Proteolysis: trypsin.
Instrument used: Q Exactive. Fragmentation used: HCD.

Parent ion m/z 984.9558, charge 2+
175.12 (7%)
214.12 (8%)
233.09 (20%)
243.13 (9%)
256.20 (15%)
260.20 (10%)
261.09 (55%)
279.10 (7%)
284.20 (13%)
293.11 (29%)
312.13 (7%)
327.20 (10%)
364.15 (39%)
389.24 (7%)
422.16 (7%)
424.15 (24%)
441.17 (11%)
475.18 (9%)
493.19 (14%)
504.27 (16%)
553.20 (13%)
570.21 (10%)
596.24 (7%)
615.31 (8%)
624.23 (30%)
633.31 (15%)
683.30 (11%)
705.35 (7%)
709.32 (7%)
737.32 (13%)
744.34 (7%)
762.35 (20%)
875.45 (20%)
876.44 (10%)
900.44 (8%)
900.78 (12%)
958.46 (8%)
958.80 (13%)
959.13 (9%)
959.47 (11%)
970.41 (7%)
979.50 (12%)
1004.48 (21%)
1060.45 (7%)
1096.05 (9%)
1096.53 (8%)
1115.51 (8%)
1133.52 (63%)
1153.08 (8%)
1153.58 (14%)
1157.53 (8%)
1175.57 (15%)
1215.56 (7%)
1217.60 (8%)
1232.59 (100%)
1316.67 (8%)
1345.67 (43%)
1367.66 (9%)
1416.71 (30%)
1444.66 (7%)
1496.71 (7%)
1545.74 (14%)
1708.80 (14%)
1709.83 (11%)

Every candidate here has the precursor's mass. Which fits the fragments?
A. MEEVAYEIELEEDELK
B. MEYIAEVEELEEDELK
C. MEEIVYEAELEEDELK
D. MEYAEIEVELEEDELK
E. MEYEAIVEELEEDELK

The peptide is MEYEAIVEELEEDELK (E). The b and y ion matches total 10 for A, 14 for B, 9 for C, 15 for D and 17 for E.

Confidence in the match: confident
Interpreted peaks:
233.09 → a(2)
243.13 → internal EL
260.20 → y(2)
261.09 → b(2)
284.20 → internal AIV
293.11 → internal EY
364.15 → internal YEA
389.24 → y(3)
422.16 → internal EYE
424.15 → b(3)
493.19 → internal EYEA
504.27 → y(4)
553.20 → b(4)
596.24 → a(5)
624.23 → b(5)
633.31 → y(5)
709.32 → a(6)
737.32 → b(6)
744.34 → y(6)-H2O
762.35 → y(6)
1004.48 → y(8)
1115.51 → y(9)-H2O
1133.52 → y(9)
1215.56 → y(10)-NH3
1232.59 → y(10)
1345.67 → y(11)
1416.71 → y(12)
1545.74 → y(13)
1708.80 → y(14)